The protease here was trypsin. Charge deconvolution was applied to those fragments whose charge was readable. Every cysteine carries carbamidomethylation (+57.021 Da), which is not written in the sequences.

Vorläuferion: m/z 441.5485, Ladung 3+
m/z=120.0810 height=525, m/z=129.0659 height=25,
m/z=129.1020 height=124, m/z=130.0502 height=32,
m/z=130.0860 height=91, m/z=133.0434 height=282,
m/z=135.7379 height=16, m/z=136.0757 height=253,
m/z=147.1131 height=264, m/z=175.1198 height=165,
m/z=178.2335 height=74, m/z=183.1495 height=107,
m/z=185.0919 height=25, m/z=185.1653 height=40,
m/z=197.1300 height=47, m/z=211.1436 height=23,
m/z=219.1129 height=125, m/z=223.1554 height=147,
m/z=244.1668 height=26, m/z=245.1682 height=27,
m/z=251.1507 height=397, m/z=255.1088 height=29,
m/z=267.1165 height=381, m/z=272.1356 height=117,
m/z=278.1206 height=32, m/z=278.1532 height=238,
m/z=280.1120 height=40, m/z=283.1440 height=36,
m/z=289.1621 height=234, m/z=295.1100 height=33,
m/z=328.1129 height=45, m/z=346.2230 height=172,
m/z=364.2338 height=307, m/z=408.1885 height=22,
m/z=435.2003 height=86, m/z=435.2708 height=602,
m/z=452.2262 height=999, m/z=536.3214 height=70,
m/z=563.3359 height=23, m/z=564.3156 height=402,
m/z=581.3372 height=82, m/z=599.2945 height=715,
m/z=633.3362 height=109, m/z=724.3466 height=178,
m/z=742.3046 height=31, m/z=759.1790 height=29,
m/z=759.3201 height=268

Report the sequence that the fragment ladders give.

Precursor: m/z 441.5485; charge: 3+; neutral mass: 1321.624 Da.

For the y series, read from the C-terminus and start from water plus a proton (19.018):
y1 175.1198: +156.1020 = R
y2 289.1621: +114.0423 = N
y3 452.2262: +163.0641 = Y
y4 599.2945: +147.0683 = F
y5 759.3201: +160.0256 = C(+57.02)
Subtracting the last y ion from MH+: 563.31 = an open gap

b ladder (N-terminus first), start = proton (1.007):
b2 251.1507: +250.1434 = possibly H + L/I
b3 364.2338: +113.0831 = L/I
b4 435.2708: +71.0370 = A
b5 564.3156: +129.0448 = E
b6 724.3466: +160.0310 = C(+57.02)

So far the sequence reads {250.1434}LAECFYNR, with masses in place of the unread parts. Leu and Ile weigh the same, so both are written L.

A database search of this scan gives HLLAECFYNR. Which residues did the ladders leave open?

- HL: calculated 250.143, observed 250.1434
Calculated mass 1321.624 Da; observed 1321.624 Da.

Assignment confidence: 0.99
Peak labels: y3 (452.2262), y4 (599.2945), b4 (435.2708), immonium F (120.0810), b5 (564.3156), b2 (251.1507), b3 (364.2338), immonium C(cam) (133.0434), y5 (759.3201), immonium Y (136.0757), y2 (289.1621), b6 (724.3466), b3-H2O (346.2230), y1 (175.1198), a2 (223.1554), y2-NH3 (272.1356), y3-NH3 (435.2003), a5 (536.3214), y5-NH3 (742.3046)